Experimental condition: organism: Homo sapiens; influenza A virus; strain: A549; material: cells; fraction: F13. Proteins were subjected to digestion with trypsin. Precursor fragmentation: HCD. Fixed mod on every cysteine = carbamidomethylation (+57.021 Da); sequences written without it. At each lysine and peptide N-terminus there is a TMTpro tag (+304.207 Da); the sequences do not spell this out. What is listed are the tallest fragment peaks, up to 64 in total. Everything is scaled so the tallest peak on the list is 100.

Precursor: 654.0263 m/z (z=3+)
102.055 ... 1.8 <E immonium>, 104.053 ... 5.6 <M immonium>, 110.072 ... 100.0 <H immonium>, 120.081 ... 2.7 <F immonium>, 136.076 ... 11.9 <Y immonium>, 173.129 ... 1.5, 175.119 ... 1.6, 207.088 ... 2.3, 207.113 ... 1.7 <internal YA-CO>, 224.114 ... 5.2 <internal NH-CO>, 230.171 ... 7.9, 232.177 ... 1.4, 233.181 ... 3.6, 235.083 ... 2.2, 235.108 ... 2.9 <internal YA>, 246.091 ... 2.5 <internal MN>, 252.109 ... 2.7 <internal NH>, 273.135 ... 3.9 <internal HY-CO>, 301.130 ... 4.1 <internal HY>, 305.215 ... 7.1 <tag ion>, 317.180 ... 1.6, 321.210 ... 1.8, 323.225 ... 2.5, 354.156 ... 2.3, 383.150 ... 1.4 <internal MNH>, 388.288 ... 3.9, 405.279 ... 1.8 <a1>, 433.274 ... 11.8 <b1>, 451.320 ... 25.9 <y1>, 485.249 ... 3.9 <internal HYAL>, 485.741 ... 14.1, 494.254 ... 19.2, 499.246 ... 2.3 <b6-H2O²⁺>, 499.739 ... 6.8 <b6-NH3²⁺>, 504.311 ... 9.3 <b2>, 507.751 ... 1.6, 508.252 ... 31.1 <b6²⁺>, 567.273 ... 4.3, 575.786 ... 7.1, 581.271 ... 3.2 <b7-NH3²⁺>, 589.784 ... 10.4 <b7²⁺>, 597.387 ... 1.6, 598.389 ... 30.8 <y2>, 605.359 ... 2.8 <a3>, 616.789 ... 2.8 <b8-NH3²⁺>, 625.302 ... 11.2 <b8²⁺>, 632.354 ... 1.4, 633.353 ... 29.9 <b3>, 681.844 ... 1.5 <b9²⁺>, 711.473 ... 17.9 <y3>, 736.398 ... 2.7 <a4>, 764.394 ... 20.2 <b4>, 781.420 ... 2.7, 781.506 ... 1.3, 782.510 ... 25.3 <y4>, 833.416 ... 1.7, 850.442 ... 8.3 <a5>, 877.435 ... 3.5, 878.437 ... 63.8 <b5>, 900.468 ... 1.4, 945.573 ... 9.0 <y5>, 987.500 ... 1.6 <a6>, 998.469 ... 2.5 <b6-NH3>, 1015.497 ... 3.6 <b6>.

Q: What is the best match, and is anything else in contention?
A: QAEMNHYALFK
Conf.: 0.99

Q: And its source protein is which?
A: Protein Njmu-R1 (C17orf75, Q9HAS0, Homo sapiens), residues 339 to 349.

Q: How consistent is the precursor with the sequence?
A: The error is +1.9 ppm relative to the theoretical m/z of 654.0251.

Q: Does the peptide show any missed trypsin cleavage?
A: None present.

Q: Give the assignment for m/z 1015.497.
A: m/z 1015.497 corresponds to b6, i.e. the first 6 residues (QAEMNH), charge 1+.